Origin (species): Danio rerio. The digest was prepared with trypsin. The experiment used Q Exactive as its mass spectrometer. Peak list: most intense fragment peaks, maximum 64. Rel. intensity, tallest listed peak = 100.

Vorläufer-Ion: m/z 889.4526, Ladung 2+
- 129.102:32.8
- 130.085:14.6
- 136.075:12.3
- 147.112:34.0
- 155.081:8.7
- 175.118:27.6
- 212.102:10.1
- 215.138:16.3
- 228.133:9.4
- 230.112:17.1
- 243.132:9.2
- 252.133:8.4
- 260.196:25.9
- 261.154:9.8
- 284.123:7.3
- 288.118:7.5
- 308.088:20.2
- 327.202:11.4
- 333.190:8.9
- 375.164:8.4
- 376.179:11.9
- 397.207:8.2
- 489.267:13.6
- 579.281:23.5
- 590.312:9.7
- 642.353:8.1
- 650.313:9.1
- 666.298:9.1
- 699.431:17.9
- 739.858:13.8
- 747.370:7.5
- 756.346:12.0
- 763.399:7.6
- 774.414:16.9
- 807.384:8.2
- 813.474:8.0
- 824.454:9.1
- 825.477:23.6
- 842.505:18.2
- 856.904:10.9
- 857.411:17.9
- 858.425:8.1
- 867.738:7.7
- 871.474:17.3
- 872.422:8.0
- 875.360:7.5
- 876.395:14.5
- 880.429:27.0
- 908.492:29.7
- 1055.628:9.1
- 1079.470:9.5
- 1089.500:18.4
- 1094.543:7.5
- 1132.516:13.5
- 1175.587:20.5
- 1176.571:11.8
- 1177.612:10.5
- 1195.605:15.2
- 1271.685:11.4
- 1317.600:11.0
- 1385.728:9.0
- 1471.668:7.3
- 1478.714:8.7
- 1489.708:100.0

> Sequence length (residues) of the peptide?
17 residues long.

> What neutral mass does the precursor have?
It is 1776.891 Da, since (m/z − 1.00728) × 2 gives that value.

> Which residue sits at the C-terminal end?
Lysine (K).

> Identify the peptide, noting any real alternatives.
  GATYNTDNKNPATAVLK, 0.90

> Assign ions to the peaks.
147.112 y1+
129.102 y1-H2O+
260.196 y2+
699.431 y7+
230.112 b3+
130.085 y1-NH3+
136.075 immonium Y
1271.685 y12+
212.102 b3-H2O+
1079.470 b10+
1055.628 y10+
666.298 b13-NH3++
1385.728 y13+
375.164 b4-H2O+
807.384 b16-H2O++
813.474 y8+

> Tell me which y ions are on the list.
y1, y2, y7, y8, y10, y12 and y13.